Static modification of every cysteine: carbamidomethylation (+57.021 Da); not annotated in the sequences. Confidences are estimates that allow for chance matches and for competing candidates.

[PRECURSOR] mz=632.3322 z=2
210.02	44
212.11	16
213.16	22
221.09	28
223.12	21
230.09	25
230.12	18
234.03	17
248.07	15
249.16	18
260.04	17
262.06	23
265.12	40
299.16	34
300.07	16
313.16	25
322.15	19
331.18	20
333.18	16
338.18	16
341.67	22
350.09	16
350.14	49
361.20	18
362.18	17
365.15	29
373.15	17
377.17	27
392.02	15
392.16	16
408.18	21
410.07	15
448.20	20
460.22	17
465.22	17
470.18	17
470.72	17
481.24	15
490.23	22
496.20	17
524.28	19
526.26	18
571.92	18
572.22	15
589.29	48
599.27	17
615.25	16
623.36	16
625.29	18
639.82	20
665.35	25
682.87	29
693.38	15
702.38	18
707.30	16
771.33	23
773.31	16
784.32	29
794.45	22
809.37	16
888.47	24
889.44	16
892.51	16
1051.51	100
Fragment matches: y4+ (490.23), y5+ +V (589.29), y6+ +L (702.38), y9+ +YGE (1051.51), y9++ (526.26), b2+ +VI (213.16)
Ranking:
  VIYGELVEGER (prob. 90%)
Chemical formula: C56H90N14O19 | Monoisotopic mass: 1262.6507 Da | Precursor error: -0.6 ppm | Matched intensity: 16% | Backbone bonds with an ion: 4 of 10 | Source protein: Small ribosomal subunit protein mS45 (MRPS35, P53292) | Precursor neutral mass: 1262.650 Da | Order not fixed by the main ion series: V1-I2, Y3-E5, E8-R11

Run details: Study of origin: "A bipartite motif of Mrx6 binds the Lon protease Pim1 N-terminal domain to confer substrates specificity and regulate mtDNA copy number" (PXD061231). Sample: Saccharomyces cerevisiae. Sample conditions: material: mitochondria. The enzyme used for digestion was trypsin. Instrument of acquisition: impact II. Peaks come from MaxQuant's processed lists, in which most multiply charged fragments are given as 1+.